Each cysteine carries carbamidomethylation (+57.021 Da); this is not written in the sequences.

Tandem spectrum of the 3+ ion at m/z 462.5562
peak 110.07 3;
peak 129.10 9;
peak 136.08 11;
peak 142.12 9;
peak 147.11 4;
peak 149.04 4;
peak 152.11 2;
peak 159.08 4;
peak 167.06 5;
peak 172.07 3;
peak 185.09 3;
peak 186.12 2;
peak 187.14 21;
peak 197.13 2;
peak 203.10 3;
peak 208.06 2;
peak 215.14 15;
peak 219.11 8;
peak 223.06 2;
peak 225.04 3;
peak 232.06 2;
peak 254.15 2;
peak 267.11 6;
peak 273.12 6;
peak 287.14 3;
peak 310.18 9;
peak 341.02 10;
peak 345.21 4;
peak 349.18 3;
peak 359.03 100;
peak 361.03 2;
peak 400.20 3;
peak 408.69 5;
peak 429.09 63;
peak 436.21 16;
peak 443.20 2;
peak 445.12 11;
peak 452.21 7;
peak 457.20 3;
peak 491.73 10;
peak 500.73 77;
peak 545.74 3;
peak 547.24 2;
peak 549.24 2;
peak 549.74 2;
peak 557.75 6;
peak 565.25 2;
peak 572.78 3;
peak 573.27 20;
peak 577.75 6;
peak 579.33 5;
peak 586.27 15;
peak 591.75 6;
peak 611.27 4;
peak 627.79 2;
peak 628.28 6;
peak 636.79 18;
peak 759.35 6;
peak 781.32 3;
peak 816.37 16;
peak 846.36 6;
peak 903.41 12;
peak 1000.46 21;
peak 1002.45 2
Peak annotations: imm(H) 110.07; internal TG 159.08; internal GN 172.07; internal PS 185.09; a(2) 187.14; b(2)-H2O 197.13; b(2) 215.14; b(3)-H2O 254.15; internal TGN 273.12; y(5)++ 287.14; y(3) 349.18; y(7)++ 408.69; y(4) 436.21; y(8)-H2O++ 443.20; y(8)++ 452.21; y(9)-H2O++ 491.73; y(9)++ 500.73; y(10)-NH3++ 549.24; y(10)-NH3++ isotope 549.74; y(10)++ 557.75; internal PSGWH 565.25; y(5) 573.27; y(11)-NH3++ 577.75; y(11)++ 586.27; y(12)-H2O++ 627.79; y(12)-NH3++ 628.28; y(12)++ 636.79; y(6) 759.35; y(7) 816.37; y(8) 903.41; y(9) 1000.46
Likeliest peptide: ITGNPSGWHSSSR (firm)
Modifications: none
Monoisotopic mass: 1384.6484 Da
Precursor mass error: -1.2 ppm
Intensity explained: 51%
Cleavages seen: 10 of 12
Precursor neutral mass: 1384.647 Da

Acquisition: The biological material was derived from Homo sapiens. Fragment ions were generated by HCD.